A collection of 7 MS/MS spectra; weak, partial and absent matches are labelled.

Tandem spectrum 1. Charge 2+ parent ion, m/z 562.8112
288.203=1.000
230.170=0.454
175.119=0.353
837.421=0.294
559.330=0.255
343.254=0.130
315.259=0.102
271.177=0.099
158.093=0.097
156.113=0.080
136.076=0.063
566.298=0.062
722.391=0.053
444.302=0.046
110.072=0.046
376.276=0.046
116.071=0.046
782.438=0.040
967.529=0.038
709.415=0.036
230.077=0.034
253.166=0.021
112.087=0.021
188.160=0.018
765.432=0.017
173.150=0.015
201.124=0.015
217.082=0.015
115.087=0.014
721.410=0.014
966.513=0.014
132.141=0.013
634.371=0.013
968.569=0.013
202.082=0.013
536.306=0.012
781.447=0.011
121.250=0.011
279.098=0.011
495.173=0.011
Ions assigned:
175.119 → y1
288.203 → y2
566.298 → y4
343.254 → b1
444.302 → b2
559.330 → b3
722.391 → b4
837.421 → b5
158.093 → y1-NH3
271.177 → y2-NH3
315.259 → a1
217.082 → int. TD
279.098 → int. DY
495.173 → int. TDYD
112.087 → imm R-NH3
136.076 → imm Y
230.170 → tag ion
Proposed peptide: (tmt)-LTDYDIR - near certain, 99%
Precursor error: +0.2 ppm; Bonds covered: 6 of 6; Neutral mass: 1123.608 Da; Order not shown by the fragments: none

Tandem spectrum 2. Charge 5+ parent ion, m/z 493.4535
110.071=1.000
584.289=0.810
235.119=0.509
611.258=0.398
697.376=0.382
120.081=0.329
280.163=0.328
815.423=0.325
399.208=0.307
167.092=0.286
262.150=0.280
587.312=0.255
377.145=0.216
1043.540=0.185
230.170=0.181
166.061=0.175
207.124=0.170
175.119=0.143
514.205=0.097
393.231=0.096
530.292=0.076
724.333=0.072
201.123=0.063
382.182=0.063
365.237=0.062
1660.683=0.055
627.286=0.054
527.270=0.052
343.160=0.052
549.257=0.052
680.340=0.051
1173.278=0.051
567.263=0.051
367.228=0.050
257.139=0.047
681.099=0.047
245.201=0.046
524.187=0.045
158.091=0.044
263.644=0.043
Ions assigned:
175.119 → y1
262.150 → y2
399.208 → y3
527.270 → y4
584.289 → y5
697.376 → y6
393.231 → b1
587.312 → b2
815.423 → b4
1043.540 → b6
158.091 → y1-NH3
382.182 → y3-NH3
567.263 → y5-NH3
680.340 → y6-NH3
365.237 → a1
207.124 → int. PH-CO
235.119 → int. PH
343.160 → int. NDI
377.145 → int. FND
514.205 → int. HFND
611.258 → int. PHFND
110.071 → imm H
120.081 → imm F
230.170 → tag ion
Proposed peptide: (tmt)-YH(cam)IDLDPHFNDILGQHSR - likely, 75%
Neutral mass: 2462.231 Da

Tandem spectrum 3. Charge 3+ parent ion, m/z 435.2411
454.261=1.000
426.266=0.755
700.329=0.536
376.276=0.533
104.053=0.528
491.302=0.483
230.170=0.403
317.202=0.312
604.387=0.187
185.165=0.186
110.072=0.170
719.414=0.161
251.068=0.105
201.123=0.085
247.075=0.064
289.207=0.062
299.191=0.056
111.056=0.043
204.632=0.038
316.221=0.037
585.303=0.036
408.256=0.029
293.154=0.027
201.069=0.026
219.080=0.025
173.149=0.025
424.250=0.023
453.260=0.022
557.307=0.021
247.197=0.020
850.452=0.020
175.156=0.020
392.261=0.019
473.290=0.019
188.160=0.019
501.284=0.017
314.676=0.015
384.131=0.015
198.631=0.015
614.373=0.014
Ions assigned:
376.276 → y1
491.302 → y2
604.387 → y3
719.414 → y4
850.452 → y5
317.202 → b1
454.261 → b2
585.303 → b3
293.154 → b3²⁺
700.329 → b4
473.290 → y2-H2O
289.207 → a1
426.266 → a2
557.307 → a3
219.080 → int. MD-CO
247.075 → int. MD
384.131 → int. HMD
104.053 → imm M
110.072 → imm H
230.170 → tag ion
Proposed peptide: (tmt)-SHMDIDK(tmt) - near certain, 99%
Precursor error: +0.5 ppm; Bonds covered: 6 of 6; Neutral mass: 1302.701 Da; Order not shown by the fragments: none

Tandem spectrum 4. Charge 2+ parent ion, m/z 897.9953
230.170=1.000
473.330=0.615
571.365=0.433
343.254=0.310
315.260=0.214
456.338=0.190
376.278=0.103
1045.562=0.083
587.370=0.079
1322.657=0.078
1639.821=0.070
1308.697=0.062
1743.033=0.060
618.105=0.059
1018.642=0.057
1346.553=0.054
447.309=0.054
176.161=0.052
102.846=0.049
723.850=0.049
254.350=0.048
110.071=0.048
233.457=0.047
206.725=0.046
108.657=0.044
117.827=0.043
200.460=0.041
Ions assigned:
376.278 → y1
473.330 → y2
587.370 → y3
343.254 → b1
456.338 → b2
571.365 → b3
1045.562 → b7
1322.657 → b9
315.260 → a1
230.170 → tag ion
Proposed peptide: (tmt)-ILDC(cam)LSNYNPK(tmt) - near certain, 99%
Precursor error: +0.5 ppm; Bonds covered: 7 of 10; Neutral mass: 1793.976 Da; Order not shown by the fragments: C4-N7

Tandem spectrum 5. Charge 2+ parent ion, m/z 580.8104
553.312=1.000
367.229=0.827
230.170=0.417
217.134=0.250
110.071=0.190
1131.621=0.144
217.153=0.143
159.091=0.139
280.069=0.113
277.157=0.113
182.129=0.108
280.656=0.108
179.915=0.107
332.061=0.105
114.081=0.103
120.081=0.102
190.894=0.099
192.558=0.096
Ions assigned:
217.153 → y2
367.229 → b1
553.312 → b2
110.071 → imm H
120.081 → imm F
159.091 → imm W
230.170 → tag ion
Proposed peptide: (tmt)-HWPFM(ox)VV - very likely, 95%
Precursor error: +1.0 ppm; Bonds covered: 3 of 6; Neutral mass: 1159.606 Da; Order not shown by the fragments: P3-M5

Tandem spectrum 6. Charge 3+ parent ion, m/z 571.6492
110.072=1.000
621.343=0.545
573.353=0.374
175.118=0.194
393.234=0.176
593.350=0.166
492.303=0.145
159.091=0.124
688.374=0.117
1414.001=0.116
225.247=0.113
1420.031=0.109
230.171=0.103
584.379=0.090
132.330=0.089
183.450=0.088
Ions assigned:
175.118 → y1
573.353 → y4
688.374 → y5
393.234 → b1
492.303 → b2
621.343 → b3
593.350 → a3
110.072 → imm H
159.091 → imm W
230.171 → tag ion
Proposed peptide: (tmt)-YVEHGPLDVWLR - near certain, 99%
Precursor error: +0.5 ppm; Bonds covered: 6 of 11; Neutral mass: 1711.926 Da; Order not shown by the fragments: H4-L7, V9-L11

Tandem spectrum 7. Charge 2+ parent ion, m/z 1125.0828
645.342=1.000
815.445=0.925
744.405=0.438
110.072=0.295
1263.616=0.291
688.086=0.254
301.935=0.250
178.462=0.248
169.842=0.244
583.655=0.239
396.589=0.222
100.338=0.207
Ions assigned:
1263.616 → y10
815.445 → b6
Proposed peptide: (tmt)-GRSLGDGLEDM(ox)EDLARLR selected as M+1 - toss-up, 60%
Neutral mass: 2248.151 Da (M+1 peak)

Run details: The sample was obtained from Homo sapiens. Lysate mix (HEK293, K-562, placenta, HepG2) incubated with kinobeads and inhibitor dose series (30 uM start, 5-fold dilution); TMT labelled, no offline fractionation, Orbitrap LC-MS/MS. The digestion used trypsin.